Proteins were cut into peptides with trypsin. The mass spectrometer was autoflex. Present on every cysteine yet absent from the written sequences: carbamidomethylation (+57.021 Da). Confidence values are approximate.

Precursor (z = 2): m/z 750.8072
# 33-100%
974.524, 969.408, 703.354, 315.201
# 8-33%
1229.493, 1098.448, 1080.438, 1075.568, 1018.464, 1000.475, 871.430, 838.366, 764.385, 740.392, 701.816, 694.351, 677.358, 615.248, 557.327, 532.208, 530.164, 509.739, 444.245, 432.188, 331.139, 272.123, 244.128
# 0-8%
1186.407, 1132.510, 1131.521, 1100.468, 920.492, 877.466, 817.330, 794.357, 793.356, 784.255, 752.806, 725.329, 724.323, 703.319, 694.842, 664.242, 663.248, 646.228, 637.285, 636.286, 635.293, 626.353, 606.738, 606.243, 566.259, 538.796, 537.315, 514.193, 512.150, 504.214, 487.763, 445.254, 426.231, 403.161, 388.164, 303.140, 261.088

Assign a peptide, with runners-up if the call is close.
{"DGVMEMNS(+79.97)IEPAK": "very high"}

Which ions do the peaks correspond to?
315.201 (y3); 444.245 (y4); 557.327 (y5); 724.323 (y6); 838.366 (y7); 969.408 (y8); 1098.448 (y9); 1229.493 (y10); 615.248 (y10²⁺); 272.123 (b3); 403.161 (b4); 532.208 (b5); 663.248 (b6); 1186.407 (b10); 426.231 (y4-H2O); 626.353 (y6-H3PO4); 740.392 (y7-H3PO4); 871.430 (y8-H3PO4); 1000.475 (y9-H3PO4); 1080.438 (y9-H2O); 1131.521 (y10-H3PO4); 566.259 (y10-H3PO4²⁺); 606.243 (y10-H2O²⁺); 606.738 (y10-NH3²⁺); 514.193 (b5-H2O); 244.128 (a3); 701.816 (precursor-H3PO4²⁺); 261.088 (ME internal)

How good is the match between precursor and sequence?
The error is -2.6 ppm relative to the theoretical m/z of 750.8091.

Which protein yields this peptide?
Solute carrier family 2, facilitated glucose transporter member 3 (SLC2A3, P11169), residues 478 to 490.

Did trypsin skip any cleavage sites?
The peptide contains none.